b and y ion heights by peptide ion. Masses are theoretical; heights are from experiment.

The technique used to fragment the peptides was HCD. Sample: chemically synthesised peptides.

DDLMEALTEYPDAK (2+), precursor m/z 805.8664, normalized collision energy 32
> (147.113,10) y1
> (218.150,30) y2
> (231.061,20) b2
> (333.177,6) y3
> (344.145,68) b3
> (430.230,100) y4
> (475.186,10) b4
> (593.293,41) y5
> (604.228,9) b5
> (675.265,11) b6
> (722.336,16) y6
> (788.349,3) b7
> (823.383,47) y7
> (936.467,30) y8
> (1007.504,34) y9
> (1136.547,35) y10
> (1267.588,13) y11

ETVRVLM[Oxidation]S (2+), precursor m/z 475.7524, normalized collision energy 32
> (106.050,39) y1
> (231.098,48) b2
> (253.085,87) y2
> (293.171,9) b5++
> (366.169,4) y3
> (411.231,30) y7++
> (486.267,43) b4
> (585.336,52) b5
> (621.339,39) y5
> (698.420,100) b6
> (720.407,57) y6
> (821.455,17) y7
> (845.455,9) b7

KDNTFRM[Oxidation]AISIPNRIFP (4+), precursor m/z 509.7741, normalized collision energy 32
> (116.071,52) y1
> (244.129,3) b2
> (263.139,13) y2
> (372.214,31) y6++
> (381.698,1) b6++
> (394.197,6) b10+++
> (455.216,5) b7++
> (490.735,21) b8++
> (502.257,1) b13+++
> (532.324,2) y4
> (547.277,23) b9++
> (554.291,27) b14+++
> (590.793,55) b10++
> (591.986,13) b15+++
> (641.009,11) b16+++
> (646.367,19) y5
> (743.420,100) y6
> (830.933,2) b14++
> (856.504,2) y7
> (887.475,2) b15++
> (896.980,4) y15++
> (943.536,1) y8
> (1180.578,2) b10